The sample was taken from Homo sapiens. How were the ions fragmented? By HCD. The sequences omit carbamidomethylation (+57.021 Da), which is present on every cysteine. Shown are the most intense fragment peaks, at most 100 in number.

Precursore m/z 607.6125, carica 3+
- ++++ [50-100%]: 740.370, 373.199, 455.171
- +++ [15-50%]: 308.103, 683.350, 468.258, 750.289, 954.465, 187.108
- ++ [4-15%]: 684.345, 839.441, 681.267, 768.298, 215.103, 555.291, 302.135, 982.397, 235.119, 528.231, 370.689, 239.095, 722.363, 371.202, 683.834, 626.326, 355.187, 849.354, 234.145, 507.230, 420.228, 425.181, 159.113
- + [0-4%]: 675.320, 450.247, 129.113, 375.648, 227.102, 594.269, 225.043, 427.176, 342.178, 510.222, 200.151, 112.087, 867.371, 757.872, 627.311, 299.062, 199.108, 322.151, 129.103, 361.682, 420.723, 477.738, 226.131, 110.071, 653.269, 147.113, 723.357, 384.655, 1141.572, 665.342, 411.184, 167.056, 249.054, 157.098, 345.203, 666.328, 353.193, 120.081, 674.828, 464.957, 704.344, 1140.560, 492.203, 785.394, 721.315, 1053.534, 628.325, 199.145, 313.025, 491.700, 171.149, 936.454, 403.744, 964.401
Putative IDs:
* FCFPESVDVGGASPHSK | 99%
Modifications: only the fixed ones; Elemental formula: C80H117N21O26S; Calculated monoisotopic mass: 1819.8199 Da; Precursor error: -2.3 ppm; Intensity explained: 77%; Protein match: Cerebral cavernous malformations 2 protein (CCM2, Q9BSQ5); Position in protein: 268-284; Organism: Homo sapiens; Neutral mass: 1819.816 Da; Stretches of unproven order: F1-C2, P4-E5
Explained peaks:
110.071	imm. H
120.081	imm. F
129.103	y(1)-H2O
147.113	y(1)
157.098	int. VG
159.113	int. SV-CO
187.108	int. SV
199.108	int. PE-CO
215.103	int. VD
227.102	int. PE
234.145	y(2)
235.119	int. PH
302.135	int. SVD
308.103	b(2)
322.151	int. SPH
342.178	y(7)++
353.193	y(3)-H2O
361.682	y(8)-H2O++
370.689	y(8)++
371.202	y(3)
420.228	y(9)++
427.176	a(3)
450.247	y(4)-H2O
455.171	b(3)
468.258	y(4)
477.738	y(10)++
528.231	int. PESVD
555.291	y(5)
626.326	y(6)
665.342	y(7)-H2O
666.328	y(7)-NH3
674.828	y(14)-H2O++
675.320	y(14)-NH3++
681.267	b(5)
683.350	y(7)
683.834	y(14)++
722.363	y(8)-H2O
740.370	y(8)
750.289	b(6)-H2O
768.298	b(6)
839.441	y(9)
849.354	b(7)-H2O
867.371	b(7)
936.454	y(10)-H2O
954.465	y(10)
964.401	b(8)-H2O
982.397	b(8)
1053.534	y(11)
1140.560	y(12)
1141.572	y(12) 13C